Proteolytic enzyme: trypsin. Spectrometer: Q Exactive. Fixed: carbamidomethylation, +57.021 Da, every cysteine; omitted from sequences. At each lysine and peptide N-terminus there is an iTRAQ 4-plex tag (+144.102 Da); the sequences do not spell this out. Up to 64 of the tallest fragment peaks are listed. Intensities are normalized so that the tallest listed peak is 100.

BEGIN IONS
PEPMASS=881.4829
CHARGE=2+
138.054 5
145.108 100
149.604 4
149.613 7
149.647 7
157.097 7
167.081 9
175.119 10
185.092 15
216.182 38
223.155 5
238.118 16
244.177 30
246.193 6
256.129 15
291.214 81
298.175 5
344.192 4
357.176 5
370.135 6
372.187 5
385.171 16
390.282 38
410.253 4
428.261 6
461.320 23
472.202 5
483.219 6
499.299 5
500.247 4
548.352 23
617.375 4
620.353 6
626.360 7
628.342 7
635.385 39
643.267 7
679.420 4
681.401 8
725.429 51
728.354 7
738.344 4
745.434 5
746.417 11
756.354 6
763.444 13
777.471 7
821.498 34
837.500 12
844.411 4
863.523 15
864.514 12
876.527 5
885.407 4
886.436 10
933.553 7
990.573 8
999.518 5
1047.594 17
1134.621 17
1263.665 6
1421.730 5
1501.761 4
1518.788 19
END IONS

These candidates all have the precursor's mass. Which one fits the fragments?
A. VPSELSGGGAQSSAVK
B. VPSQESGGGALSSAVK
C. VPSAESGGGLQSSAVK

Choose C, VPSAESGGGLQSSAVK. b and y ions matched to peaks: 11 for A, 13 for B and 20 for C.

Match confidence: firm, 99%
What each peak is: intact tag = 145.108; PS-CO internal = 157.097; PS-H2O internal = 167.081; PS internal = 185.092; a1 = 216.182; PSA-H2O internal = 238.118; b1 = 244.177; PSA internal = 256.129; y1 = 291.214; PSAE internal = 385.171; y2 = 390.282; b3-H2O = 410.253; b3 = 428.261; y3 = 461.320; PSAES internal = 472.202; b4 = 499.299; y4 = 548.352; y5-H2O = 617.375; b5 = 628.342; y5 = 635.385; y6-H2O = 745.434; y6-NH3 = 746.417; y6 = 763.444; y7 = 876.527; b9 = 886.436; y8 = 933.553; y9 = 990.573; b10 = 999.518; y10 = 1047.594; y11 = 1134.621; y12 = 1263.665; y14 = 1421.730; y15-NH3 = 1501.761; y15 = 1518.788